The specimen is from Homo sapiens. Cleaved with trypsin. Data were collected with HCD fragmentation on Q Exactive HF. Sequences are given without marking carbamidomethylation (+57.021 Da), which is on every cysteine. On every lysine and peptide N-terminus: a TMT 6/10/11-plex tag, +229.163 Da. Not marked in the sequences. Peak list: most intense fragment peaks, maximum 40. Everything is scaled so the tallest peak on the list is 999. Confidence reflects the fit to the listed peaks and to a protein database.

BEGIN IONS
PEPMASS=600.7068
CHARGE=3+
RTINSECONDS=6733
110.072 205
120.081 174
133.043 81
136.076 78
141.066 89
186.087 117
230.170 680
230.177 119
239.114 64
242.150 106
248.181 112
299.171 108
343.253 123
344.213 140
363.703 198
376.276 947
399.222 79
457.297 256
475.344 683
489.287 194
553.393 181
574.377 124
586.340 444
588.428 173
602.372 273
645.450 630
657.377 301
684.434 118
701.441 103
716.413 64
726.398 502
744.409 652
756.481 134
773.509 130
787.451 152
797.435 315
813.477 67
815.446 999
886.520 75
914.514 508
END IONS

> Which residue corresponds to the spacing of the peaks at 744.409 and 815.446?
They sit 71.037 apart, and that matches alanine (A) (residue mass 71.037).

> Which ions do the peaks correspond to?
376.276 -> y1 +K | 475.344 -> y2 +V | 588.428 -> y3 +L | 645.450 -> y4 +G | 773.509 -> y5 +Q | 344.213 -> b1 +N | 457.297 -> b2 +L | 586.340 -> b3 +E | 657.377 -> b4 +A | 744.409 -> b5 +S | 815.446 -> b6 +A | 914.514 -> b7 +V | 756.481 -> y5-17 | 726.398 -> b5-18 | 797.435 -> b6-18 | 716.413 -> a5 | 787.451 -> a6 | 886.520 -> a7 | 186.087 -> int(QG) | 242.150 -> int(IQ) | 299.171 -> int(IQG) | 230.170 -> intact tag

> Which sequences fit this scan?
NLEASAVIQGLVK
Match confidence: 0.99
Also possible: none in contention

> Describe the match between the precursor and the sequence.
theoretical_mz=600.7047; error=+3.5 ppm.

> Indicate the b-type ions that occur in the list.
b1, b2, b3, b4, b5, b6 and b7.

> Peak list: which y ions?
y1, y2, y3, y4 and y5.

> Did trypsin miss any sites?
None.